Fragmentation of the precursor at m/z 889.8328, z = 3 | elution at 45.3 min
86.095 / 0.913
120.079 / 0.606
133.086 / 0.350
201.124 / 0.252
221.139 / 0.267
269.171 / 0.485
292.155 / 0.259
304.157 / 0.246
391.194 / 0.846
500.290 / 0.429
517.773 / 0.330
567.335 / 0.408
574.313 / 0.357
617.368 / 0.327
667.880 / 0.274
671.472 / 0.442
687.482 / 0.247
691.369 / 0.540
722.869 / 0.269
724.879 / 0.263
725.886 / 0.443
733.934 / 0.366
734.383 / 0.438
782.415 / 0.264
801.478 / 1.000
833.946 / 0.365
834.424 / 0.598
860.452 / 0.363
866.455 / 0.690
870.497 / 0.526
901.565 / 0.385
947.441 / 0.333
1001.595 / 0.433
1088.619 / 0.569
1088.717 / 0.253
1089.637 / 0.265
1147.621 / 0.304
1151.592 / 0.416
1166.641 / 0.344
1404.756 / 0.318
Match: MGTLHGGLIATLVDSISTVALLLSER
P(correct): 0.60
Other candidates: none found
Ion assignments: immonium L/I at 86.095, y2 at 304.157, y3 at 391.194, b11-H2O 2+ at 517.773, b12-H2O 2+ at 574.313, y5 at 617.368, b15-H2O 2+ at 724.879, y7 at 801.478, b17 2+ at 833.946, y9 at 1001.595, y10 at 1088.619, b12-H2O at 1147.621

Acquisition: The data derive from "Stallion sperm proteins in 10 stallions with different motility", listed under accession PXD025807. Organism: Equus caballus. Sperm proteins digested with trypsin; peptides separated on an AdvanceBio Peptide Mapping C18 column (65 min acetonitrile gradient) and analysed on an Agilent Q-TOF in positive ESI with auto MS/MS, label-free. Sample conditions: material: spermatozoa; method: reversed-phase UHPLC, positive ESI, Q-TOF, auto MS/MS, label-free. The protease used was trypsin. The experiment used CID for fragmentation.